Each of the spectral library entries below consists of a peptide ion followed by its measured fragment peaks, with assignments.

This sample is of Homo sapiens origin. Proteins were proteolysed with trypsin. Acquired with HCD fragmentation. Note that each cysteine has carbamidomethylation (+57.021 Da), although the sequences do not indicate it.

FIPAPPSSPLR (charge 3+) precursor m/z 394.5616
```
120.081: 72.2 [immonium F]
129.103: 7.2
134.993: 2.5
141.102: 15.1 [internal PA-CO]
147.113: 5.2
150.028: 2.3
153.766: 2.3
157.061: 2.4
159.092: 8.8
169.098: 17.6 [internal PA]
175.119: 16.6 [y1]
183.113: 5.2
201.124: 3.5
233.166: 100.0 [a2]
258.170: 6.0
261.160: 14.5 [b2]
277.986: 4.1
288.203: 4.3 [y2]
305.993: 29.3
307.818: 3.2
326.164: 3.6
337.021: 3.6
340.257: 3.2
372.243: 7.8
374.286: 6.1
385.257: 21.7 [y3]
396.230: 4.6
432.756: 4.2
472.290: 7.2 [y4]
487.366: 4.4
518.260: 4.0
543.361: 6.8
558.326: 16.6
559.322: 23.0 [y5]
638.365: 14.9 [y6-H2O]
656.376: 30.6 [y6]
673.348: 6.8
753.424: 4.6 [y7]
```
Confidence: confident

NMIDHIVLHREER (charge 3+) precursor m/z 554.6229
```
101.072: 9.5
102.055: 4.7 [immonium E]
104.053: 23.7 [immonium M]
110.071: 100.0 [immonium H]
116.071: 3.0
120.081: 31.2
127.086: 3.6
129.103: 14.8
130.086: 4.0
133.043: 3.1
133.127: 7.3
136.066: 3.2
136.076: 51.2
137.117: 8.5
141.102: 3.7
143.118: 3.8
147.113: 3.4
151.137: 4.2
153.066: 8.2
155.070: 3.5
155.082: 4.5
155.127: 2.6
159.059: 4.5
159.092: 4.3
169.097: 7.6
170.092: 40.5
171.112: 3.4
173.128: 3.2
175.119: 19.4 [y1]
176.021: 2.8
183.113: 3.3
183.149: 22.3
185.128: 3.3
187.144: 11.4
197.130: 3.2
201.123: 9.1
207.112: 11.4
210.024: 4.9
211.144: 16.5
215.138: 3.1
217.135: 10.1
218.095: 41.1 [a2]
223.155: 12.5 [internal HI-CO]
225.098: 4.2 [internal DH-CO]
229.064: 3.7 [b2-NH3]
245.128: 4.9
246.090: 22.5 [b2]
251.149: 8.7 [internal HI]
253.093: 15.6 [internal DH]
257.139: 3.6
304.162: 21.3 [y2]
348.169: 3.0
359.175: 3.2 [b3]
366.177: 13.5 [internal IDH]
396.891: 12.0
462.257: 2.8
465.247: 2.9 [internal DHIV]
469.762: 14.6 [y7++]
472.928: 8.6 [y11+++]
476.257: 7.6
501.266: 4.3
516.607: 12.0 [y12+++]
519.634: 3.0
519.938: 3.3
520.271: 11.8
526.306: 16.8 [y8++]
534.943: 7.4
543.276: 2.9
543.606: 3.9
548.945: 13.3 [prec-NH3+++]
552.250: 2.9 [internal HREE]
567.773: 2.8
577.575: 3.0
586.316: 7.7 [y9-NH3++]
594.832: 68.6 [y9++]
602.308: 2.9
634.820: 3.7
635.336: 4.7
643.335: 4.7 [y10-H2O++]
643.834: 4.8 [y10-NH3++]
652.345: 71.1 [y10++]
657.341: 2.8
693.362: 4.8
699.388: 3.3
700.376: 2.8 [y11-NH3++]
700.869: 3.5
707.340: 3.9
708.887: 70.8 [y11++]
713.877: 21.8
751.401: 3.9
774.404: 8.5 [y12++]
779.402: 23.2
779.894: 8.0
782.406: 2.8
784.366: 3.9
823.420: 4.2 [b7]
843.944: 3.3
864.483: 7.7
921.488: 3.0 [y7-NH3]
938.476: 2.6
```
Confidence: confident

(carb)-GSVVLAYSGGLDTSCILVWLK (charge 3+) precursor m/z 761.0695
```
101.071: 10.9
102.055: 12.9
104.053: 4.0
110.072: 9.0
115.087: 6.4
120.081: 94.8
127.087: 4.7
129.102: 32.2 [y1-H2O]
130.086: 18.9 [y1-NH3]
133.086: 12.0
136.076: 44.1 [immonium Y]
141.066: 4.1
143.081: 4.2
143.118: 7.1 [internal GL-CO]
147.113: 41.0 [y1]
157.097: 4.6
157.134: 5.2 [internal LA-CO]
158.093: 5.6
159.092: 13.8 [immonium W]
170.056: 5.0 [b2-H2O]
171.113: 4.9 [internal GL]
173.129: 4.5
175.119: 5.0
177.112: 4.2
184.073: 7.2
185.129: 7.8 [internal LA]
185.165: 10.6 [internal VL-CO]
186.087: 5.4
187.072: 4.9
187.108: 5.2 [internal SV]
188.067: 12.1 [b2]
199.181: 5.2 [internal IL-CO]
201.087: 4.6
201.124: 29.2 [internal LD-CO]
207.113: 10.1 [internal AY-CO]
213.160: 12.6 [internal VL]
217.082: 7.4 [internal DT]
221.128: 10.0
223.108: 5.2 [internal YS-CO]
227.176: 3.8 [internal IL]
228.135: 4.7 [internal GGL]
229.118: 13.3 [internal LD]
231.113: 18.5
235.108: 10.9 [internal AY]
241.129: 19.3
242.150: 4.9
244.166: 14.7
249.123: 20.0
251.103: 4.5 [internal YS]
259.108: 6.3
259.140: 14.8 [a3]
260.197: 22.4 [y2]
261.160: 4.5
269.124: 50.4 [b3-H2O]
272.175: 5.8
277.118: 5.0
284.198: 8.4 [internal VLA]
287.135: 100.0 [b3]
287.172: 4.2
310.176: 5.7
315.167: 4.6 [internal SGGL]
343.162: 6.1 [internal GGLD]
344.145: 6.8
363.187: 5.3
364.150: 4.7
368.193: 4.8 [b4-H2O]
373.151: 11.4
386.204: 94.5 [b4]
430.193: 6.2
446.276: 51.3 [y3]
496.241: 6.3
499.288: 40.6 [b5]
545.345: 25.4 [y4]
570.326: 26.0 [b6]
609.325: 4.8
658.429: 17.6 [y5]
703.319: 8.8
708.318: 8.8
733.392: 4.4 [b7]
771.513: 10.9 [y6]
807.384: 5.4
809.458: 4.3
816.405: 5.7
834.461: 4.5
887.442: 9.3
931.549: 12.3 [y7]
947.548: 4.7
958.479: 14.1
961.455: 4.3
1013.499: 4.5
1018.579: 14.8 [y8]
1057.548: 8.2
1119.624: 14.0 [y9]
1204.616: 10.3
1216.644: 4.8 [y10-H2O]
1234.654: 19.4 [y10]
1303.684: 7.8
1404.758: 5.1 [y12]
1461.780: 7.0 [y13]
1548.814: 7.3 [y14]
```
Confidence: confident

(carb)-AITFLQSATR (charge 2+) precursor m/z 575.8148
```
101.071: 5.3 [immonium Q]
102.056: 6.2
104.053: 2.9
115.050: 19.0 [b1]
115.087: 7.0
120.081: 72.9 [immonium F]
127.087: 2.7
129.102: 26.3
130.065: 6.9
133.086: 12.4
133.101: 2.9
136.076: 8.7
137.117: 5.3
141.102: 7.3
143.082: 6.3
147.113: 7.3
155.127: 6.3
157.097: 16.9
157.133: 21.5
159.092: 17.1
163.087: 2.3
169.097: 17.7
172.072: 3.5
175.119: 14.3 [y1]
177.102: 10.0
185.128: 30.5
187.087: 13.2
187.144: 8.7 [internal IT-CO]
197.129: 7.0 [internal IT-H2O]
200.139: 13.8 [a2]
201.123: 2.8
215.139: 7.4 [internal IT]
221.129: 25.3 [internal TF-CO]
227.176: 2.7
228.134: 62.5 [b2]
233.165: 2.7
240.134: 2.3
242.150: 8.9 [internal LQ]
249.124: 15.5 [internal TF]
256.166: 6.3
263.139: 3.3
268.166: 12.4
272.176: 3.0
276.167: 11.5 [y2]
277.119: 2.8
283.176: 3.3
285.155: 9.8
288.155: 3.2
300.154: 12.7
304.130: 3.3
311.171: 64.7 [b3-H2O]
316.166: 11.0
327.146: 5.9
329.182: 27.4 [b3]
338.193: 3.4 [y6++]
344.196: 3.3 [internal ITF-H2O]
347.205: 8.6 [y3]
349.183: 13.5
355.140: 32.5
356.193: 8.0
357.176: 2.5
358.208: 3.0
362.209: 2.6 [internal ITF]
387.223: 2.4
408.214: 2.9
411.726: 3.1 [y7++]
428.214: 20.3
433.243: 2.6
434.236: 33.1 [y4]
440.231: 22.6
445.209: 13.5
446.185: 6.5
458.240: 30.7 [b4-H2O]
468.225: 33.1
476.252: 7.0 [b4]
496.312: 5.2
509.788: 6.4 [y9-H2O++]
539.261: 19.7
541.298: 35.1
544.286: 5.9 [y5-H2O]
545.267: 2.5 [y5-NH3]
545.307: 5.6
553.345: 3.5
558.301: 6.6
562.295: 56.9 [y5]
610.299: 3.0
611.334: 3.1
612.334: 82.0
633.248: 2.9
675.379: 95.0 [y6]
682.375: 3.5
683.372: 70.8
720.297: 8.9
795.470: 3.5
796.458: 11.8
822.447: 77.2 [y7]
866.511: 2.7
906.473: 2.4 [y8-NH3]
923.495: 100.0 [y8]
1036.581: 10.5 [y9]
```
Confidence: confident

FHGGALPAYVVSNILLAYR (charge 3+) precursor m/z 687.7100
```
120.081: 72.8 [immonium F]
123.080: 7.3
127.635: 4.8
129.102: 56.4
130.086: 11.3
133.493: 4.6
136.076: 100.0 [immonium Y]
143.081: 8.0
143.117: 8.4
144.941: 4.5
147.113: 30.6
157.097: 9.3
157.133: 9.2
158.093: 4.6 [y1-NH3]
159.111: 6.7
169.097: 5.9 [internal PA]
169.133: 6.5
171.112: 9.7
171.149: 7.0
173.128: 16.5
175.119: 61.2 [y1]
183.149: 5.8 [internal LP-CO]
185.164: 17.6
187.143: 11.5
197.128: 9.0
199.180: 12.1 [internal IL-CO]
200.137: 5.7
201.123: 8.3
211.145: 9.1 [internal LP]
216.098: 6.1
219.174: 11.8
227.174: 11.4 [internal IL]
228.135: 10.4 [internal NI]
233.099: 5.6
235.108: 7.6 [internal AY]
242.148: 8.9 [internal GAL]
244.166: 12.4
245.128: 6.6
249.159: 9.7
253.194: 6.6
260.197: 8.1
261.161: 7.4
268.165: 10.9
272.171: 16.0
278.151: 8.2
286.142: 8.1
376.197: 7.0 [b8++]
409.219: 35.2 [y3]
442.216: 9.9
457.730: 14.4 [b9++]
486.272: 8.9
516.469: 9.0
522.298: 10.5 [y4]
532.297: 10.7
583.295: 30.3 [b6]
606.920: 7.7
623.368: 8.5
635.392: 53.5 [y5]
636.381: 9.7
637.329: 13.2
648.085: 10.1
663.334: 7.8
682.353: 9.1
704.110: 9.7
748.463: 10.6 [y6]
751.384: 52.1 [b8]
862.503: 14.6 [y7]
866.510: 14.0
914.449: 47.9 [b9]
949.541: 47.9 [y8]
1013.536: 15.7 [b10]
1014.527: 13.6
1039.527: 9.3
1048.621: 34.5 [y9]
1990.302: 9.5
2039.296: 9.5
```
Confidence: confident